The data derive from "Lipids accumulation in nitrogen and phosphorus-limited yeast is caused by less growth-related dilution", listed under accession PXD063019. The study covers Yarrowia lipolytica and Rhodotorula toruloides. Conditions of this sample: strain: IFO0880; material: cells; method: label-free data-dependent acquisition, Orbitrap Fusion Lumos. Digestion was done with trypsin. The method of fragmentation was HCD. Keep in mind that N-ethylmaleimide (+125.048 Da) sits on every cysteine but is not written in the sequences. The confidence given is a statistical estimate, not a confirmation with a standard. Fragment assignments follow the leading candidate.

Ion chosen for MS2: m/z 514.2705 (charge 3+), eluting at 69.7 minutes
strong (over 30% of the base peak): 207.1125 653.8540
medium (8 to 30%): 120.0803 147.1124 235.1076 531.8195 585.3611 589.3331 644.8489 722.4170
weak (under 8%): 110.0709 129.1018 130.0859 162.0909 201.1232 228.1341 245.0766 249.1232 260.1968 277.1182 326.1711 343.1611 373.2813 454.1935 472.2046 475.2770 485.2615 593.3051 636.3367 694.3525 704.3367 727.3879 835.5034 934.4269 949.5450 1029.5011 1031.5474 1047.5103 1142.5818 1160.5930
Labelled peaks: 110.07 -> imm(H), 120.08 -> imm(F), 129.10 -> y1-H2O, 130.09 -> y1-NH3, 147.11 -> y1, 207.11 -> a2, 228.13 -> int(LN), 235.11 -> b2, 245.08 -> int(ED), 249.12 -> int(FE-CO), 260.20 -> y2, 277.12 -> int(FE), 326.17 -> int(PDL), 343.16 -> int(DLN), 373.28 -> y3, 472.20 -> int(EDLN), 475.28 -> y8++, 485.26 -> y12+++, 531.82 -> y9++, 585.36 -> y5, 589.33 -> y10++, 644.85 -> y11-H2O++, 653.85 -> y11++, 722.42 -> y6, 727.39 -> y12++, 835.50 -> y7, 949.55 -> y8
Leading candidate: SFEDLNLHPDLLK (prob. 99%)
Modifications: none
Elemental formula: C70H109N17O22
Calculated mass: 1539.7933 Da
Precursor mass error: -2.4 ppm
Intensity explained: 91%
Backbone bonds with an ion: 11 of 12
Precursor neutral mass: 1539.790 Da
Stretches of unproven order: P9-D10